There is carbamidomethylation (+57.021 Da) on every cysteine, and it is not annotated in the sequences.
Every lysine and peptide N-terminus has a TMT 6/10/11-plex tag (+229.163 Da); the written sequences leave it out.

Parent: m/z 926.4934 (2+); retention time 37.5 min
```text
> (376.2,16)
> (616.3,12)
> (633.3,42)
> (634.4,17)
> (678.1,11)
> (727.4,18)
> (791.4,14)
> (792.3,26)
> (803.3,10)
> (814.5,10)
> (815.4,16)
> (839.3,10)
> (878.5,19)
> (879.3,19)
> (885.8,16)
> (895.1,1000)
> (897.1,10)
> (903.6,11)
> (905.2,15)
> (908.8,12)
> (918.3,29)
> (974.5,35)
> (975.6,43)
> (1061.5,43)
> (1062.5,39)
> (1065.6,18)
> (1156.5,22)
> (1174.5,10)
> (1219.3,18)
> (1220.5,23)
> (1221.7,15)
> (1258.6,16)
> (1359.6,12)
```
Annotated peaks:
y1+ 376.2
y3+ 633.3
y6+ 974.5
y7+ 1061.5
b6+ 878.5
b7+ 975.6
y8-H2O+ 1156.5
y3+ 13C 634.4
ID: TVTM(+15.99)ISPEDEQK (90%)
Chemical formula: C73[13C]8H136N16[15N]2O28S; Monoisotopic mass: 1850.9701 Da; Precursor error: +1.1 ppm; Explained intensity: 15%

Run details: The study covers Homo sapiens and Mus musculus. Sample details: material: hippocampus; tmt channels: Ubqln2 knockout and wild type littermates mixed; method: TMT10-plex SPS-MS3, Orbitrap Fusion; fraction: 1. The proteins were cleaved with trypsin. Fragmentation method: CID. Fragment m/z values are accurate only to about 0.5.